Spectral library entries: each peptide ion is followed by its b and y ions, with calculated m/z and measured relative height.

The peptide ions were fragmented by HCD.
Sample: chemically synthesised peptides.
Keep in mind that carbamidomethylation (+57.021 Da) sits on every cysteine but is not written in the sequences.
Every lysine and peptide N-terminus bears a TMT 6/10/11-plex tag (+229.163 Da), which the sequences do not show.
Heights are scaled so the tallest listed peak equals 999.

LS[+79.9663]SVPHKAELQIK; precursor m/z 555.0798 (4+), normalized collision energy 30
<peaks>
(245.184, 20) y2 2+
(309.213, 10) y3 2+
(343.254, 20) b1
(365.755, 20) y4 2+
(376.276, 350) y1
(429.912, 100) b7 3+
(453.591, 80) b8 3+
(465.736, 40) b6 2+
(475.638, 30) y8 3+
(489.360, 340) y2
(496.606, 310) b9 3+
(507.989, 999) y9 3+
(510.253, 30) b2
(534.300, 260) b10 3+
(541.012, 20) y10 3+
(570.022, 70) y11 3+
(576.987, 370) b11 3+
(597.285, 30) b3
(614.681, 80) b12 3+
(617.418, 260) y3
(644.424, 200) y7 2+
(696.353, 150) b4
(712.953, 90) y8 2+
(730.502, 120) y4
(744.405, 30) b9 2+
(761.479, 150) y9 2+
(800.947, 20) b10 2+
(859.545, 40) y5
(864.976, 20) b11 2+
(930.582, 50) y6
</peaks>

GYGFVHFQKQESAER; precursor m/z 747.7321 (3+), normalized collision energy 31
<peaks>
(175.119, 749) y1
(445.740, 250) b6 2+
(462.231, 500) y4
(654.345, 250) b4
(676.362, 500) y9 2+
(744.891, 250) y10 2+
(753.413, 749) b5
(890.472, 749) b6
(1034.039, 999) b14 2+
</peaks>

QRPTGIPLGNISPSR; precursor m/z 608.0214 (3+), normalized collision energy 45
<peaks>
(175.119, 999) y1
(257.669, 120) b2 2+
(262.151, 60) y2
(337.185, 80) y6 2+
(358.229, 280) b1
(359.204, 250) y3
(385.230, 340) b5 2+
(441.772, 250) b6 2+
(446.236, 340) y4
(490.298, 270) b7 2+
(514.330, 110) b2
(546.840, 150) b8 2+
(559.320, 170) y5
(575.351, 300) b9 2+
(632.372, 280) b10 2+
(673.363, 120) y6
(730.384, 669) y7
(769.452, 300) b5
(843.468, 380) y8
(882.536, 200) b6
(940.521, 529) y9
(1110.627, 70) y11
(1263.737, 110) b10
(1308.727, 110) y13
</peaks>

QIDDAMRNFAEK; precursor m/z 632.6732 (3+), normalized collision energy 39
<peaks>
(120.081, 150) imm. F
(358.229, 490) b1
(376.276, 430) y1
(419.237, 10) y5 2+
(471.313, 140) b2
(497.288, 40) y6 2+
(505.318, 340) y2
(530.276, 100) b7 2+
(562.808, 40) y7 2+
(576.355, 380) y3
(586.340, 420) b3
(598.326, 999) y8 2+
(655.840, 450) y9 2+
(660.832, 20) b9 2+
(696.351, 30) b10 2+
(701.367, 709) b4
(713.353, 60) y10 2+
(723.424, 170) y4
(760.872, 70) b11 2+
(769.895, 280) y11 2+
(772.404, 320) b5
(837.467, 170) y5
(903.444, 90) b6
</peaks>

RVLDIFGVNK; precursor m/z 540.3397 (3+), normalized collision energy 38
<peaks>
(193.639, 30) b1 2+
(243.174, 10) b2 2+
(299.716, 20) b3 2+
(357.229, 999) b4 2+
(376.276, 130) y1
(386.271, 20) b1
(413.771, 80) b5 2+
(487.305, 70) b6 2+
(490.319, 350) y2
(515.816, 110) b7 2+
(565.350, 20) b8 2+
(589.387, 60) y3
(646.409, 180) y4
(713.451, 100) b4
(793.477, 50) y5
(826.535, 30) b5
(906.561, 40) y6
(1030.625, 30) b7
</peaks>

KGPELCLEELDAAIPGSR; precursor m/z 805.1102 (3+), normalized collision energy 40
<peaks>
(175.119, 310) y1
(208.616, 10) y4 2+
(262.151, 40) y2
(294.218, 70) b1 2+
(319.172, 30) y3
(322.728, 120) b2 2+
(371.255, 40) b3 2+
(416.225, 819) y4
(435.776, 969) b4 2+
(492.318, 350) b5 2+
(529.309, 120) y5
(572.333, 889) b6 2+
(587.428, 150) b1
(600.346, 150) y6
(628.875, 330) b7 2+
(644.450, 60) b2
(671.383, 999) y7
(693.397, 549) b8 2+
(741.502, 40) b3
(757.918, 470) b9 2+
(786.410, 330) y8
(814.460, 60) b10 2+
(870.545, 160) b4
(871.974, 420) b11 2+
(899.495, 220) y9
(907.492, 70) b12 2+
(943.011, 20) b13 2+
(983.629, 80) b5
(1028.537, 190) y10
(1120.106, 30) b17 2+
(1143.660, 70) b6
(1157.580, 170) y11
(1256.744, 10) b7
(1270.664, 80) y12
(1385.786, 20) b8
(1430.694, 60) y13
(1514.829, 10) b9
(1543.778, 20) y14
(1826.895, 10) y17
</peaks>

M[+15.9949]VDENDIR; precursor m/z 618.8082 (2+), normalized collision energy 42
<peaks>
(175.119, 519) y1
(288.203, 999) y2
(377.206, 50) b1
(403.230, 30) y3
(476.274, 20) b2
(517.273, 80) y4
(591.301, 30) b3
(646.315, 250) y5
(720.344, 20) b4
(761.342, 50) y6
(860.411, 80) y7
(949.413, 30) b6
</peaks>

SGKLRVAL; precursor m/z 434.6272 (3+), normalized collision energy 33
<peaks>
(132.102, 428) y1
(203.139, 357) y2
(366.244, 999) b3 2+
(422.786, 642) b4 2+
(493.340, 285) y7 2+
</peaks>

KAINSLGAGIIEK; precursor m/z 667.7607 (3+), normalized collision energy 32
<peaks>
(294.218, 30) b1 2+
(309.705, 30) y3 2+
(329.736, 70) b2 2+
(376.276, 260) y1
(386.278, 160) b3 2+
(443.300, 200) b4 2+
(486.816, 470) b5 2+
(505.318, 450) y2
(543.358, 490) b6 2+
(571.869, 579) b7 2+
(587.428, 30) b1
(607.387, 569) b8 2+
(618.402, 689) y3
(635.898, 999) b9 2+
(658.465, 20) b2
(692.440, 529) b10 2+
(731.486, 120) y4
(748.982, 160) b11 2+
(771.549, 30) b3
(788.508, 330) y5
(813.503, 70) b12 2+
(859.545, 110) y6
(885.592, 30) b4
(916.567, 320) y7
(972.624, 40) b5
(1029.651, 40) y8
(1085.708, 30) b6
(1116.683, 50) y9
(1142.730, 30) b7
(1213.767, 20) b8
(1230.725, 40) y10
(1270.788, 40) b9
(1383.872, 20) b10
</peaks>

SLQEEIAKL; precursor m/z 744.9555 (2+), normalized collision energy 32
<peaks>
(317.202, 480) b1
(430.286, 410) b2
(489.360, 300) y2
(558.345, 300) b3
(560.397, 420) y3
(673.481, 270) y4
(679.408, 999) b8 2+
(687.387, 310) b4
(802.524, 260) y5
(816.430, 360) b5
(929.514, 240) b6
(931.566, 210) y6
(1000.551, 130) b7
(1059.625, 200) y7
(1172.709, 140) y8
</peaks>

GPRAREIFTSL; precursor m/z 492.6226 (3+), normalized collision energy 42
<peaks>
(132.102, 999) y1
(219.134, 749) y2
(270.676, 194) b3 2+
(287.192, 250) b1
(320.182, 28) y3
(384.244, 416) b2
(448.767, 583) b6 2+
(505.309, 305) b7 2+
(540.346, 28) b3
(578.843, 222) b8 2+
(595.338, 55) y10 2+
(629.367, 83) b9 2+
(672.883, 28) b10 2+
(936.515, 28) y8
</peaks>

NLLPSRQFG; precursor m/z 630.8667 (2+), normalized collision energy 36
<peaks>
(223.108, 100) y2
(344.213, 420) b1
(351.166, 20) y3
(455.787, 350) b6 2+
(457.297, 649) b2
(507.267, 30) y4
(519.817, 80) b7 2+
(570.381, 999) b3
(593.351, 60) b8 2+
(667.434, 10) b4
(691.352, 460) y6
(754.466, 80) b5
(804.436, 180) y7
(910.567, 20) b6
(917.520, 150) y8
</peaks>